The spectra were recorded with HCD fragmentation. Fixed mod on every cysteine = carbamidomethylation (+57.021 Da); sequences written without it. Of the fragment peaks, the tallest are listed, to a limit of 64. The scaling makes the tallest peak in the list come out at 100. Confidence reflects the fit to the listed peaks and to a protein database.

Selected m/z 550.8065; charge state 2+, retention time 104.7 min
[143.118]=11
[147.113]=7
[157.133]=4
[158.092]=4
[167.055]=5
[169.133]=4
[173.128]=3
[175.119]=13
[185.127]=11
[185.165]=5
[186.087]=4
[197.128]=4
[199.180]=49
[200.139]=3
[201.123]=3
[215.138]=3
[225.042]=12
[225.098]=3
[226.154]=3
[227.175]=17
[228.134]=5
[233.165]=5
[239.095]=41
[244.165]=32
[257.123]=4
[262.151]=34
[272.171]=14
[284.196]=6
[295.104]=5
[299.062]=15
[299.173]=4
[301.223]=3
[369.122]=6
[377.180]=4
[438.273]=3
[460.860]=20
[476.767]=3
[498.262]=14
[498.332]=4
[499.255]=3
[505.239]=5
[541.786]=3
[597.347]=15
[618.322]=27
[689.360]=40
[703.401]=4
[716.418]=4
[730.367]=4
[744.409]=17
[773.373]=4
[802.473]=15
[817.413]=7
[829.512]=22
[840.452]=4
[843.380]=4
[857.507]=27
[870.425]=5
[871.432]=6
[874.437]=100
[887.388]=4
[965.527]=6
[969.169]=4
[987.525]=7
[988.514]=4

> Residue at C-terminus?
Arginine (R)

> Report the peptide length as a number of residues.
It has 10 residues.

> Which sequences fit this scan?
1) LLGQALQDSR (prob. 99%)

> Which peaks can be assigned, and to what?
m/z 874.437: y8
m/z 199.180: a2
m/z 689.360: y6
m/z 262.151: y2
m/z 618.322: y5
m/z 227.175: b2
m/z 175.119: y1
m/z 185.127: int. AL
m/z 987.525: y9
m/z 817.413: y7
m/z 284.196: b3
m/z 505.239: y4
m/z 299.173: int. LGQ
m/z 377.180: y3
m/z 186.087: int. GQ
m/z 158.092: y1-NH3
m/z 157.133: int. AL-CO
m/z 257.123: int. GQA

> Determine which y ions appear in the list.
y1, y2, y3, y4, y5, y6, y7, y8 and y9.

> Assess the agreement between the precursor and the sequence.
The error is -0.1 ppm relative to the theoretical m/z of 550.8066.